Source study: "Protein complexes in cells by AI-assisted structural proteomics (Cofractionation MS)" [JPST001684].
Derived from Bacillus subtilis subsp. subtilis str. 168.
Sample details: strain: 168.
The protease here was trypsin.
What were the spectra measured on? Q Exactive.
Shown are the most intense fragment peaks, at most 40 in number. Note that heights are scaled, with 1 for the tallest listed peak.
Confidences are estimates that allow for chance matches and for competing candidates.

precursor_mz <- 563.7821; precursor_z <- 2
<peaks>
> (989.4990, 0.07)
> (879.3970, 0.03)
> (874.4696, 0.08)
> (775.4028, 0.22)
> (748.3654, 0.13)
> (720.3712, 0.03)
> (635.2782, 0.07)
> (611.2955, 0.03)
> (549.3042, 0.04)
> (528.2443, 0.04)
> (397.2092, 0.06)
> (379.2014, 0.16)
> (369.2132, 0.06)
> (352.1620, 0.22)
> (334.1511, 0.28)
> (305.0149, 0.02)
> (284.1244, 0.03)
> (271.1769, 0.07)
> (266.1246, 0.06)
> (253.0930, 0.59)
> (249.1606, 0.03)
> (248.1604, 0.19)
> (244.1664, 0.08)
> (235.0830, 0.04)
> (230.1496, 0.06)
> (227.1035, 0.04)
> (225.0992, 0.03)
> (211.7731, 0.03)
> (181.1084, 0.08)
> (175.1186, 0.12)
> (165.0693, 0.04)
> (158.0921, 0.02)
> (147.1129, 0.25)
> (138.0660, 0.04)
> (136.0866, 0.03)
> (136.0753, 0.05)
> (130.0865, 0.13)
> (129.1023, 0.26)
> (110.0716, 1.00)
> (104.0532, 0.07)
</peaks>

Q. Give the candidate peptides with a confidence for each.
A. HDVPEGIMTK (99%)

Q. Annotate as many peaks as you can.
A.
| m/z | ion |
|---|---|
| 104.0532 | immonium M |
| 110.0716 | immonium H |
| 129.1023 | y1-H2O |
| 130.0865 | y1-NH3 |
| 147.1129 | y1 |
| 225.0992 | a2 |
| 227.1035 | internal PE |
| 230.1496 | y2-H2O |
| 235.0830 | b2-H2O |
| 248.1604 | y2 |
| 253.0930 | b2 |
| 284.1244 | internal PEG |
| 334.1511 | b3-H2O |
| 352.1620 | b3 |
| 379.2014 | y3 |
| 397.2092 | internal PEGI |
| 549.3042 | y5 |
| 635.2782 | b6 |
| 720.3712 | a7 |
| 748.3654 | b7 |
| 775.4028 | y7 |
| 874.4696 | y8 |
| 879.3970 | b8 |
| 989.4990 | y9 |